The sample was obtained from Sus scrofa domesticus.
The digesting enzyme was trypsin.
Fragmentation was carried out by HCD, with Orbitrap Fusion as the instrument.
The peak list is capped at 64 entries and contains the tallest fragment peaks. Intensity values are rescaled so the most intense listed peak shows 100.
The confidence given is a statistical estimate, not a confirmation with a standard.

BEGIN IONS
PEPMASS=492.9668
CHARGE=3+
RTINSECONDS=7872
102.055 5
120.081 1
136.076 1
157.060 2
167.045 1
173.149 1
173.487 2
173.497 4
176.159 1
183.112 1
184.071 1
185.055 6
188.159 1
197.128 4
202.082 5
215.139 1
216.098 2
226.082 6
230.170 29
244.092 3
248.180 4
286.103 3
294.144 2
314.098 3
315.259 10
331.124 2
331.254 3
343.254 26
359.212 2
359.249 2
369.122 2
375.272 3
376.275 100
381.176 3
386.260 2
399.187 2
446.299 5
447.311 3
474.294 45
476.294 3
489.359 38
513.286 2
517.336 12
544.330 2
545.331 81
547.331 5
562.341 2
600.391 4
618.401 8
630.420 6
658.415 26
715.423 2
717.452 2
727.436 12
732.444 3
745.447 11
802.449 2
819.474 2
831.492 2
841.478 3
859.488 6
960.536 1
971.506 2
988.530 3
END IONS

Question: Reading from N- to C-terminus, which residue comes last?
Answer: The residue is lysine (K).

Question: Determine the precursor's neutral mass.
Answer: The calculation (m/z − 1.00728) × 3 returns 1475.879 Da.

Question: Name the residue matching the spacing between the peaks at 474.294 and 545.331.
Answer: That is a gap of 71.037, so it matches alanine (A) (residue mass 71.037).

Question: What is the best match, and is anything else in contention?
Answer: (tmt)-LMALSNEIK(tmt) (confidence 99%)

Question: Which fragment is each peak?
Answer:
376.275	y1 +K(tmt)
489.359	y2 +I
618.401	y3 +E
732.444	y4 +N
819.474	y5 +S
343.254	b1 +(tmt)-L
474.294	b2 +M
545.331	b3 +A
658.415	b4 +L
745.447	b5 +S
859.488	b6 +N
988.530	b7 +E
359.249	y1-NH3
600.391	y3-H2O
715.423	y4-NH3
802.449	y5-NH3
727.436	b5-H2O
841.478	b6-H2O
971.506	b7-NH3
315.259	a1
446.299	a2
517.336	a3
630.420	a4
717.452	a5
831.492	a6
960.536	a7
184.071	int. SN-H2O
202.082	int. SN
216.098	int. NE-CO
226.082	int. NE-H2O
244.092	int. NE
331.124	int. SNE
102.055	immonium E
230.170	whole tag